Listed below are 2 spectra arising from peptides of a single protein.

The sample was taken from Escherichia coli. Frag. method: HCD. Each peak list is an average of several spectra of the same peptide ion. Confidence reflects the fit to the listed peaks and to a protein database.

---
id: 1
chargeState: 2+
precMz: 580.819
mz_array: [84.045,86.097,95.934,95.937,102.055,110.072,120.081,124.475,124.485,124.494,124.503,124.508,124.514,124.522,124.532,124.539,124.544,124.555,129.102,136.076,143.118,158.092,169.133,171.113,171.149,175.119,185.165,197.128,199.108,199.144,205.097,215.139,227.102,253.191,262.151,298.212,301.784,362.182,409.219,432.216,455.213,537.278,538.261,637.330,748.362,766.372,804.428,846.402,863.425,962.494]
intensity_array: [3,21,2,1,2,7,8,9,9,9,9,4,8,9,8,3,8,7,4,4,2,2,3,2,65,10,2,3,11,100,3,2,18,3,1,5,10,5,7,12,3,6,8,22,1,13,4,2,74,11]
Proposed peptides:
- VVVPEVEFSR | 99%
Explained peaks: imm E-H2O = 84.05; imm E = 102.06; imm F = 120.08; y1-NH3 = 158.09; internal-VP-CO = 169.13; a2 = 171.15; y1 = 175.12; internal-VP = 197.13; internal-PE-CO = 199.11; b2 = 199.14; internal-PE = 227.10; y2 = 262.15; b3 = 298.21; y3 = 409.22; y7++ = 432.22; internal-PEVE = 455.21; y4 = 538.26; y5 = 637.33; y6-H2O = 748.36; y6 = 766.37; y7-NH3 = 846.40; y7 = 863.43; y8 = 962.49

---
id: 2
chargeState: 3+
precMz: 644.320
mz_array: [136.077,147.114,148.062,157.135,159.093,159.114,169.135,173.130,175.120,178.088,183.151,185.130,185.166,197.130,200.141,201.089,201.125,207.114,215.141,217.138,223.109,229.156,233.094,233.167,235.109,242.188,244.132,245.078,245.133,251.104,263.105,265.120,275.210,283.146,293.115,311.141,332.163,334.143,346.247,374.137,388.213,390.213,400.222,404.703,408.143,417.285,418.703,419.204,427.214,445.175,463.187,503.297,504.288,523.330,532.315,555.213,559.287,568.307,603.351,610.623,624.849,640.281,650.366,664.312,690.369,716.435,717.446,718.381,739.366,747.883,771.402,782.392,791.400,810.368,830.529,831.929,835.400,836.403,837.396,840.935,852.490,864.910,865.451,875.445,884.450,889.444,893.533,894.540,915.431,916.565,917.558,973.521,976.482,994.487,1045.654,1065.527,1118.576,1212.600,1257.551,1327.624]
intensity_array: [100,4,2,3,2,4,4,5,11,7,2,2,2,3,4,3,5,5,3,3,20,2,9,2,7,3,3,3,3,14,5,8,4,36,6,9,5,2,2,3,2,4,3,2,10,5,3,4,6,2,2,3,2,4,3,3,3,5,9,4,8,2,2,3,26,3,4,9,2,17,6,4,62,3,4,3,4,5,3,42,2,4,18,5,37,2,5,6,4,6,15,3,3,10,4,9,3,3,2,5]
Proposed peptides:
- YSVSDMINRGGTFLGSAR | 99%
Explained peaks: imm Y = 136.08; y1 = 175.12; internal-MI-CO = 217.14; a2 = 223.11; b2-H2O = 233.09; internal-MI = 245.13; b2 = 251.10; b3-H2O = 332.16; y4 = 390.21; y5 = 503.30; y11++ = 568.31; y12++ = 624.85; y6 = 650.37; y13++ = 690.37; y14-NH3++ = 739.37; y14++ = 747.88; y15-H2O++ = 782.39; y15++ = 791.40; y16-H2O++ = 831.93; y16++ = 840.94; y9 = 865.45; y17-H2O++ = 875.45; y17++ = 884.45; y11-NH3 = 1118.58

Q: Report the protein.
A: ATP-dependent 6-phosphofructokinase isozyme 1 (pfkA, P0A796).

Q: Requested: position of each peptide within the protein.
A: YSVSDMINRGGTFLGSAR (56-73), VVVPEVEFSR (190-199).

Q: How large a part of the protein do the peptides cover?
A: Coverage 9% (28/320 residues).